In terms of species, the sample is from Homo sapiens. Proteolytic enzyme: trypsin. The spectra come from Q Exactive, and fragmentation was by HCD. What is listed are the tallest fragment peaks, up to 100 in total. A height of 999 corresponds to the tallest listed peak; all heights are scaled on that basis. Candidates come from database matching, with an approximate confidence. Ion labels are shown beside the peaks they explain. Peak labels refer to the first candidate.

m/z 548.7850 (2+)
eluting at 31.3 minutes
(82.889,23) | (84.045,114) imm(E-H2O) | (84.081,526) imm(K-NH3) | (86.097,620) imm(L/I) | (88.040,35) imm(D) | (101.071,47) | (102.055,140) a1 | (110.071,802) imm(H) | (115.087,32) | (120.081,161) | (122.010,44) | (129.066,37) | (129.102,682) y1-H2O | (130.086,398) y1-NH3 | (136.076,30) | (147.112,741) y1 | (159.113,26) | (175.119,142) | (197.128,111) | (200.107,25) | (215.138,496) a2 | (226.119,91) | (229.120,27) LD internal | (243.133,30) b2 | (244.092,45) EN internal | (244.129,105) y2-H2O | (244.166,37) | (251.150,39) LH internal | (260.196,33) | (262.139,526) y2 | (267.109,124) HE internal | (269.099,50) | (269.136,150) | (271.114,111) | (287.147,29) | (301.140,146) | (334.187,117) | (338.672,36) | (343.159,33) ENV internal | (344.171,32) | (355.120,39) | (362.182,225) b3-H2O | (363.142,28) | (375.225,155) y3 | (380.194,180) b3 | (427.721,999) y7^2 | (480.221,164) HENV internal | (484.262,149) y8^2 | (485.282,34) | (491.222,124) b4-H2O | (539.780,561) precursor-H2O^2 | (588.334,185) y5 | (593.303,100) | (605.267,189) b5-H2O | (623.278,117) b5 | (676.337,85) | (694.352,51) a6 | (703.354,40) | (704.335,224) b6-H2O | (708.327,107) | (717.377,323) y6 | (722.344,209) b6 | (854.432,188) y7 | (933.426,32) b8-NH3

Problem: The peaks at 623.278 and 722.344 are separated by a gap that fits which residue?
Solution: Between the peaks lies a gap of 99.066, matching valine (V), for which the residue mass is 99.068.

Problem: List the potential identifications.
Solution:
1. ELHENVLDK 0.99

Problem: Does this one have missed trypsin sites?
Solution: Zero.

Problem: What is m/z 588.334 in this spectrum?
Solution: The peak at m/z 588.334 is y5: the last 5 residues (NVLDK), charge 1+.

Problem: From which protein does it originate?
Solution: 17S U2 SnRNP complex component HTATSF1 (HTATSF1, O43719), residues 582 to 590.